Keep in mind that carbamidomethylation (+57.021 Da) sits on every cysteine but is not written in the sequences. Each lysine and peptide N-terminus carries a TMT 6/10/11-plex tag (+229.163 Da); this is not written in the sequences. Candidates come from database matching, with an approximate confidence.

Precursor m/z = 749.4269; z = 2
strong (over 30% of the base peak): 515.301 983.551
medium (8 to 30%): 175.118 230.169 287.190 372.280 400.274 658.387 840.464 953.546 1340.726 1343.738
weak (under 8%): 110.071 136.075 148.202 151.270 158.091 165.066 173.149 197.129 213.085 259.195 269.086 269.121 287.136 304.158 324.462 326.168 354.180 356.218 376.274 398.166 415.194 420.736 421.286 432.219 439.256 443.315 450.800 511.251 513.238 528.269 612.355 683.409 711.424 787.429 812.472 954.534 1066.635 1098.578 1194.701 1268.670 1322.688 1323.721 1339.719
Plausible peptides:
#1 GLDPVEILQER	99%
PTMs: only the fixed ones
Molecular formula: C63[13C]4H113N16[15N]O21
Precursor mass error: -0.6 ppm
Bond coverage: 10 of 10
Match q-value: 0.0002
Order not fixed by the main ion series: none
Peak labels:
y8 983.551
b3 515.301
b6 840.464
y1 175.118
intact tag 230.169
b1 287.190
a2 372.280
b7 953.546
y5 658.387
b2 400.274
b5 711.424
b8 1066.635
y9 1098.578
int(PVEI) 439.256
int(LDP) 326.168
b4 612.355
y6 787.429
y3-NH3 415.194
b10 1323.721
y2-NH3 287.136
y3 432.219
b9 1194.701
a1 259.195
int(EIL) 356.218
a6 812.472
int(PV) 197.129
y2 304.158
y1-NH3 158.091
y4-NH3 528.269
int(DP) 213.085

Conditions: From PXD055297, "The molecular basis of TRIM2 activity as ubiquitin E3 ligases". Species listed for the study: Homo sapiens and Mus musculus. Sample conditions: method: TMT isobaric labelling, high pH reversed-phase fractionation, nanoLC-MS/MS DDA; fraction: fraction 10. Proteolysis: trypsin. Fragmented using HCD.